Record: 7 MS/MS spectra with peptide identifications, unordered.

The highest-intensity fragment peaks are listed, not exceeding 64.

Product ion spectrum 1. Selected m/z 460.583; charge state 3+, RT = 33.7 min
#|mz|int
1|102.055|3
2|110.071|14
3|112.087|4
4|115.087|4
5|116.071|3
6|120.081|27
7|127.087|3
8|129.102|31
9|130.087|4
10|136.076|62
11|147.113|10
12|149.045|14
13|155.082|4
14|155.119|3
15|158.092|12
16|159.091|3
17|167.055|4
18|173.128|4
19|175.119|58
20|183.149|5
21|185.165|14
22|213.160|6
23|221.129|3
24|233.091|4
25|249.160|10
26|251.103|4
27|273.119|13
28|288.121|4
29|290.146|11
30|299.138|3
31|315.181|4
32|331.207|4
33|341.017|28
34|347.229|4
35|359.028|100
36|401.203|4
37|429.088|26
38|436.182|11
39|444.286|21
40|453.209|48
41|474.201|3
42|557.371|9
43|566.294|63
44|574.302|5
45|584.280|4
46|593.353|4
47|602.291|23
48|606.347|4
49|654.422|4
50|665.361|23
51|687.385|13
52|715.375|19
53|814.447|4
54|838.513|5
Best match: KWSEALVLYDR [99%]
Calculated monoisotopic mass: 1378.7245 Da
Matched intensity: 53%
Cleavages seen: 7 of 10
Peak assignments: 175.119 = y1 | 290.146 = y2 | 453.209 = y3 | 566.294 = y4 | 665.361 = y5 | 315.181 = b2 | 158.092 = b2++ | 602.291 = b5 | 715.375 = b6 | 814.447 = b7 | 273.119 = y2-NH3 | 436.182 = y3-NH3 | 584.280 = b5-H2O | 574.302 = a5 | 687.385 = a6 | 185.165 = int LV-CO | 213.160 = int LV | 288.121 = int SEA | 401.203 = int SEAL | 474.201 = int WSEA | 102.055 = E immonium | 112.087 = R-NH3 immonium | 136.076 = Y immonium | 159.091 = W immonium

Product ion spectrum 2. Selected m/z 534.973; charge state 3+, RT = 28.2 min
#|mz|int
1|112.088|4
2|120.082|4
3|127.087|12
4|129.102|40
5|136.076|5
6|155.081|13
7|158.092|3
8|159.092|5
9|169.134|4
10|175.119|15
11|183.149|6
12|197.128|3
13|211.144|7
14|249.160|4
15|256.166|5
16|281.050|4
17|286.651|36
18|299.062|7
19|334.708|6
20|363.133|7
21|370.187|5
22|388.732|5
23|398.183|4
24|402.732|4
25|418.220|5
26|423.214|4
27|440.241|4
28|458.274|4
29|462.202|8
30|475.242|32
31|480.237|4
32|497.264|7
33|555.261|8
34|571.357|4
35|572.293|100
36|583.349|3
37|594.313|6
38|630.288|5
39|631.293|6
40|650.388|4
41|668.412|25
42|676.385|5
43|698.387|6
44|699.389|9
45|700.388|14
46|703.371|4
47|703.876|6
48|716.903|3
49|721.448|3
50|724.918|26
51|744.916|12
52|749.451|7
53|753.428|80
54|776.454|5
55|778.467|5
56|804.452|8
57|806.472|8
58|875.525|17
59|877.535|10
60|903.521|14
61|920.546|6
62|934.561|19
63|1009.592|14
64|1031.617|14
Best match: PGPWRPLVKPGGWR [90%]
Calculated monoisotopic mass: 1601.8943 Da
Matched intensity: 66%
Cleavages seen: 11 of 13
Peak assignments: 175.119 = y1 | 418.220 = y3 | 475.242 = y4 | 572.293 = y5 | 286.651 = y5++ | 700.388 = y6 | 1009.592 = y9 | 583.349 = y10++ | 676.385 = y11++ | 724.918 = y12++ | 753.428 = y13++ | 155.081 = b2 | 594.313 = b5 | 804.452 = b7 | 402.732 = b7++ | 903.521 = b8 | 1031.617 = b9 | 158.092 = y1-NH3 | 744.916 = y13-NH3++ | 127.087 = a2 | 776.454 = a7 | 875.525 = a8 | 183.149 = int PL-CO | 211.144 = int PL | 398.183 = int PGGW | 440.241 = int PWR | 497.264 = int GPWR | 749.451 = int PWRPLV | 112.088 = R-NH3 immonium | 159.092 = W immonium

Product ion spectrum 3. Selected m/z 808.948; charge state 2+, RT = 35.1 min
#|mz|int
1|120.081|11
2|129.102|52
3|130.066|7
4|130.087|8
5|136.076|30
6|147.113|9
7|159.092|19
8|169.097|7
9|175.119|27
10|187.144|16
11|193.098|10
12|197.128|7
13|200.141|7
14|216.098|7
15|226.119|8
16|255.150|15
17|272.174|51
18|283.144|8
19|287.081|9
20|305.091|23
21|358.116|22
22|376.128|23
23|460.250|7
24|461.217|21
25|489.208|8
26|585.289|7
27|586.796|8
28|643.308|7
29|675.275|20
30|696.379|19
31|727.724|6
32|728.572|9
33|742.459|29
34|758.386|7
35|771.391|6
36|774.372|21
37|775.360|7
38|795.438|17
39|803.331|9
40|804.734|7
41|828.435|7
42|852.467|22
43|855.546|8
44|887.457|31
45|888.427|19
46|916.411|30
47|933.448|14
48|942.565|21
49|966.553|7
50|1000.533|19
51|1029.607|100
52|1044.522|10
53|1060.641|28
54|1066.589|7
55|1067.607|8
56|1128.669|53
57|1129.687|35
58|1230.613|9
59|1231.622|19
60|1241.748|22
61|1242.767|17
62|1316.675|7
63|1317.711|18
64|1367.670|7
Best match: C[+57.0215]GSALVSSLATGLKPR [99%]
Calculated monoisotopic mass: 1615.8716 Da
Matched intensity: 40%
Cleavages seen: 9 of 15
Peak assignments: 175.119 = y1 | 272.174 = y2 | 742.459 = y7 | 855.546 = y8 | 942.565 = y9 | 1029.607 = y10 | 1128.669 = y11 | 1241.748 = y12 | 305.091 = b3 | 376.128 = b4 | 489.208 = b5 | 255.150 = y2-NH3 | 287.081 = b3-H2O | 358.116 = b4-H2O | 461.217 = a5 | 216.098 = int GSA

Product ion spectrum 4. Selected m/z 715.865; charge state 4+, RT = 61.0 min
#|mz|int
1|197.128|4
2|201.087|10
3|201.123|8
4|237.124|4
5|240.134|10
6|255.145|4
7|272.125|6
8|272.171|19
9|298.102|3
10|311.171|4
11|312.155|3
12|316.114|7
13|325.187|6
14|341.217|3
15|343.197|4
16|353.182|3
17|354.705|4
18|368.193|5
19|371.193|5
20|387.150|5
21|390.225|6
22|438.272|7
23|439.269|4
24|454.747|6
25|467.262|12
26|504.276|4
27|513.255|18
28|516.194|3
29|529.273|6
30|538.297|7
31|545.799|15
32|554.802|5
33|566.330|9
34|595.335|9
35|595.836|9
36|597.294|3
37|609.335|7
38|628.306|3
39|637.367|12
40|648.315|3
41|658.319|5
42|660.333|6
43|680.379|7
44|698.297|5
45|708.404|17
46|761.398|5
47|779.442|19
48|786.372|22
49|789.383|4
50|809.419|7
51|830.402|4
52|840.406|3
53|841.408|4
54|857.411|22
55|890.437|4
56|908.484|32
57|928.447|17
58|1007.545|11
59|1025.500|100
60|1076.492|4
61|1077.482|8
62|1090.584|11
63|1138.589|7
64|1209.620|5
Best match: VPAAGAVAAAEVTVEDAEALPAAAGEQEPR [98%]
Calculated monoisotopic mass: 2859.4250 Da
Matched intensity: 70%
Cleavages seen: 17 of 29
Peak assignments: 272.171 = y2 | 529.273 = y4 | 658.319 = y5 | 786.372 = y7 | 857.411 = y8 | 928.447 = y9 | 1025.500 = y10 | 513.255 = y10++ | 1138.589 = y11 | 1209.620 = y12 | 197.128 = b2 | 467.262 = b6 | 566.330 = b7 | 637.367 = b8 | 708.404 = b9 | 779.442 = b10 | 908.484 = b11 | 1007.545 = b12 | 255.145 = y2-NH3 | 1090.584 = b13-H2O | 439.269 = a6 | 201.087 = int AE | 201.123 = int VT | 240.134 = int PAA | 272.125 = int AAE | 298.102 = int EDA-H2O | 311.171 = int PAAA | 316.114 = int EDA | 368.193 = int PAAGA | 371.193 = int AAEV | 387.150 = int EQE

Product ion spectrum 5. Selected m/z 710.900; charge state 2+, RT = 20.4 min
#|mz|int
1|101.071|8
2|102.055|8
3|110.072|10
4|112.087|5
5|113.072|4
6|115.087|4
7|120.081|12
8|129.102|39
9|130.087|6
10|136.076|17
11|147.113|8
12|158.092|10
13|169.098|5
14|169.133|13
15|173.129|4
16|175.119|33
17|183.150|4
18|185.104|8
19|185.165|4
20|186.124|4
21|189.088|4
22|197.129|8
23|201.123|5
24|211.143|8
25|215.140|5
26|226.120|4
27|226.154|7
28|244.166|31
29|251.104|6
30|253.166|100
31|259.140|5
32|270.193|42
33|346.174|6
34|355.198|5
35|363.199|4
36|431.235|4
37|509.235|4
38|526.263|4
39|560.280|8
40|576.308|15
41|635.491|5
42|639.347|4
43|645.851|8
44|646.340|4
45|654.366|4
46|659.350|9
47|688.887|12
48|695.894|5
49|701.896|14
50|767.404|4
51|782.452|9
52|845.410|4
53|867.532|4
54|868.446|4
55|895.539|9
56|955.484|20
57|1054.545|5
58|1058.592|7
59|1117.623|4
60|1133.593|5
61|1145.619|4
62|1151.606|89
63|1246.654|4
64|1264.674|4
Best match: LRPVSTQLYSTR [99%]
Calculated monoisotopic mass: 1419.7834 Da
Matched intensity: 65%
Cleavages seen: 10 of 11
Peak assignments: 175.119 = y1 | 363.199 = y3 | 526.263 = y4 | 639.347 = y5 | 767.404 = y6 | 868.446 = y7 | 955.484 = y8 | 1054.545 = y9 | 1151.606 = y10 | 576.308 = y10++ | 270.193 = b2 | 782.452 = b7 | 895.539 = b8 | 1058.592 = b9 | 1145.619 = b10 | 158.092 = y1-NH3 | 259.140 = y2-NH3 | 346.174 = y3-NH3 | 509.235 = y4-NH3 | 1133.593 = y10-H2O | 645.851 = y11-NH3++ | 253.166 = b2-NH3 | 701.896 = parent-H2O++ | 169.133 = int PV-CO | 189.088 = int ST | 197.129 = int PV | 251.104 = int YS | 101.071 = Q immonium | 112.087 = R-NH3 immonium | 136.076 = Y immonium

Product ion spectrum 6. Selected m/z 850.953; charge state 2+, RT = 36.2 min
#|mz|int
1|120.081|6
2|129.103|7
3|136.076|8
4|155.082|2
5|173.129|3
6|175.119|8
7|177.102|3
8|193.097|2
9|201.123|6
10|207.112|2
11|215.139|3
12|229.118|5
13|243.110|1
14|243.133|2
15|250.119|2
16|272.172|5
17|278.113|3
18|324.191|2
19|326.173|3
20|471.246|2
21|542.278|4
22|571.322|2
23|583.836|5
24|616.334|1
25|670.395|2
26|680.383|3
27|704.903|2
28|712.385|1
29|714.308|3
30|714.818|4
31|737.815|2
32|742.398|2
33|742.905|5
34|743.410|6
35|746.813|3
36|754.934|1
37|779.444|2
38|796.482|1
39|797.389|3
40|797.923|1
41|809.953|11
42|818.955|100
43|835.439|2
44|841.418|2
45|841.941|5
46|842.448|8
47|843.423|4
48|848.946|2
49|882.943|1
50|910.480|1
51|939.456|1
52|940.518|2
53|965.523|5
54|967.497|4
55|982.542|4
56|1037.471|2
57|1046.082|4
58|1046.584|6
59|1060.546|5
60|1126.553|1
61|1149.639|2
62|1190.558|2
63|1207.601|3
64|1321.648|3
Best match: EVLEALGEVM[+15.9949]VSRPR [99%]
Calculated monoisotopic mass: 1699.8927 Da
Matched intensity: 49%
Cleavages seen: 6 of 14
Peak assignments: 175.119 = y1 | 272.172 = y2 | 229.118 = b2 | 471.246 = b4 | 542.278 = b5 | 712.385 = b7 | 796.482 = y7-CH4SO | 982.542 = y9-CH4SO | 324.191 = b3-H2O | 201.123 = a2 | 818.955 = parent-CH4SO++ | 841.941 = parent-H2O++ | 842.448 = parent-NH3++

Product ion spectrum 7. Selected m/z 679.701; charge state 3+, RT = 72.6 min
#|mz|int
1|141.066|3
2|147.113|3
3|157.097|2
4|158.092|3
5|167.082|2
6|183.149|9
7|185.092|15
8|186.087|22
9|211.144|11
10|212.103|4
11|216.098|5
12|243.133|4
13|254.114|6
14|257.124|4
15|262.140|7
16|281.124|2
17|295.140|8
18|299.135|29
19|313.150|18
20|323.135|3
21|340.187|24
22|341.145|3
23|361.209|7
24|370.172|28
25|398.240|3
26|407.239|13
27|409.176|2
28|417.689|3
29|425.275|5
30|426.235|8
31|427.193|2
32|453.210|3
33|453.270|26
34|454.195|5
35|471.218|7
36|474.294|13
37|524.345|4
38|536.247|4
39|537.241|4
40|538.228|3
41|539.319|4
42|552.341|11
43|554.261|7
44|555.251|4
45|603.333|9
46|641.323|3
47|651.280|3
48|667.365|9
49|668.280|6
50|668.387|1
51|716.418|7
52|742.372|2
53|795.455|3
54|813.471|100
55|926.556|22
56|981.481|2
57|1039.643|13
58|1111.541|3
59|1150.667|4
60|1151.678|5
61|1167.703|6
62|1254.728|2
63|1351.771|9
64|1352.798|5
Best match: [+42.0106]-AANATTNPSQLLPLELVDK [99%]
Calculated monoisotopic mass: 2036.0790 Da
Matched intensity: 88%
Cleavages seen: 16 of 18
Peak assignments: 147.113 = y1 | 262.140 = y2 | 361.209 = y3 | 474.294 = y4 | 603.333 = y5 | 716.418 = y6 | 813.471 = y7 | 407.239 = y7++ | 926.556 = y8 | 1039.643 = y9 | 1167.703 = y10 | 1254.728 = y11 | 1351.771 = y12 | 185.092 = b2 | 299.135 = b3 | 370.172 = b4 | 471.218 = b5 | 1111.541 = b11 | 795.455 = y7-H2O | 1150.667 = y10-NH3 | 167.082 = b2-H2O | 281.124 = b3-H2O | 453.210 = b5-H2O | 454.195 = b5-NH3 | 554.261 = b6-H2O | 157.097 = a2 | 158.092 = int AN-CO | 183.149 = int LP-CO | 186.087 = int AN | 211.144 = int LP | 212.103 = int NP | 216.098 = int TN | 243.133 = int LE | 257.124 = int ANA | 295.140 = int TNP-H2O | 313.150 = int TNP | 340.187 = int PLE | 426.235 = int PSQL | 427.193 = int NPSQ | 453.270 = int LPLE | 539.319 = int PSQLL | 552.341 = int PLELV | 667.365 = int PLELVD | 1151.678 = y10-NH3 isotope

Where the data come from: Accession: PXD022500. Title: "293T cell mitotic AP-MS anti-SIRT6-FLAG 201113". Origin (species): Homo sapiens. Sample conditions: strain: HEK293T; material: cells; treatment: paclitaxel (mitotic arrest); time: mitosis; medium: DMEM with 10% fetal bovine serum; extract: anti-FLAG immunoprecipitation, in-gel digest. Cleavage enzyme: trypsin. The mass spectrometer used was Q Exactive HF, with HCD as the fragmentation method.